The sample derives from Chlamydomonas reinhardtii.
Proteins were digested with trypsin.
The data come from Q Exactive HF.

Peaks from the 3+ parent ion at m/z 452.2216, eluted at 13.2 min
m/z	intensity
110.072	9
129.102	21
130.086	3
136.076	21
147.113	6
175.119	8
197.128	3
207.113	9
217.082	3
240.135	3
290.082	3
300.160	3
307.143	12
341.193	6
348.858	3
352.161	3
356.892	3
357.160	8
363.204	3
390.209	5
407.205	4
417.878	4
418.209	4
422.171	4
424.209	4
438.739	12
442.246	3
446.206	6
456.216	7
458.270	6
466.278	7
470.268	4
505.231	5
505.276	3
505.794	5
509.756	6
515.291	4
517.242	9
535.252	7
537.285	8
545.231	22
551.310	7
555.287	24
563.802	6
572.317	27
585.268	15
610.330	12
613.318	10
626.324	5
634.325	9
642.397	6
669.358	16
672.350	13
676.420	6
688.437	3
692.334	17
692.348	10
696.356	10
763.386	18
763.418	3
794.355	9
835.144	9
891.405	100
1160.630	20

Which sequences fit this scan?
{"AYTKPC(+57.02)VLDC(+57.02)K": "99%"}

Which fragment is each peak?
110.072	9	?
129.102	21	y1-H2O
130.086	3	y1-NH3
136.076	21	imm(Y)
147.113	6	y1
175.119	8	?
197.128	3	?
207.113	9	a2
217.082	3	?
240.135	3	?
290.082	3	?
300.160	3	?
307.143	12	y2
341.193	6	?
348.858	3	?
352.161	3	b6-H2O++
356.892	3	?
357.160	8	internal-PC(+57.02)V
363.204	3	?
390.209	5	?
407.205	4	?
417.878	4	?
418.209	4	?
422.171	4	y3
424.209	4	?
438.739	12	?
442.246	3	?
446.206	6	y7++
456.216	7	?
458.270	6	?
466.278	7	?
470.268	4	?
505.231	5	?
505.276	3	?
505.794	5	?
509.756	6	?
515.291	4	?
517.242	9	y4-H2O
535.252	7	y4
537.285	8	?
545.231	22	?
551.310	7	?
555.287	24	?
563.802	6	?
572.317	27	?
585.268	15	internal-PC(+57.02)VLD
610.330	12	?
613.318	10	?
626.324	5	?
634.325	9	y5
642.397	6	?
669.358	16	?
672.350	13	?
676.420	6	?
688.437	3	?
692.334	17	?
692.348	10	?
696.356	10	?
763.386	18	?
763.418	3	?
794.355	9	y6
835.144	9	?
891.405	100	y7
1160.630	20	?

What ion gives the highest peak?
It is y7 at m/z 891.405: the last 7 residues (PCVLDCK), charge 1+.